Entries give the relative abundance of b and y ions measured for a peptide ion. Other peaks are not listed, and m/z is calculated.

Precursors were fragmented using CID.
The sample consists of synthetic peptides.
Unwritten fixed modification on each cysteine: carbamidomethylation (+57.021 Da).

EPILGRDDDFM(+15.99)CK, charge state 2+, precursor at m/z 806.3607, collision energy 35
307.143 62 y2
454.179 31 y3
601.247 406 y4
636.771 62 y10++
653.293 31 b11++
666.393 31 b6
693.313 94 y11++
716.274 281 y5
733.308 62 b12++
741.839 999 y12++
781.420 94 b7
831.301 62 y6
896.447 187 b8
946.328 31 y7
1011.474 437 b9
1159.451 62 y9
1305.578 31 b11

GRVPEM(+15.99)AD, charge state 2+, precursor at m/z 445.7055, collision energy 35
134.045 40 y1
205.082 150 y2
214.130 50 b2
313.198 170 b3
343.668 60 b6++
352.117 70 y3
379.187 999 b7++
410.251 20 b4
481.160 10 y4
539.294 80 b5
578.213 150 y5
677.281 50 y6
686.329 290 b6
757.366 140 b7

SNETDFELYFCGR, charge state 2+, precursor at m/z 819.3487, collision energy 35
232.140 20 y2
331.125 50 b3
392.171 260 y3
432.173 40 b4
539.240 999 y4
547.199 90 b5
654.290 20 y10++
694.268 100 b6
702.303 909 y5
718.811 80 y11++
775.833 20 y12++
815.387 60 y6
936.395 310 b8
944.429 420 y7
1091.498 300 y8
1099.458 410 b9
1206.525 210 y9
1246.526 170 b10
1307.573 220 y10
1406.557 90 b11
1436.615 60 y11
1463.578 30 b12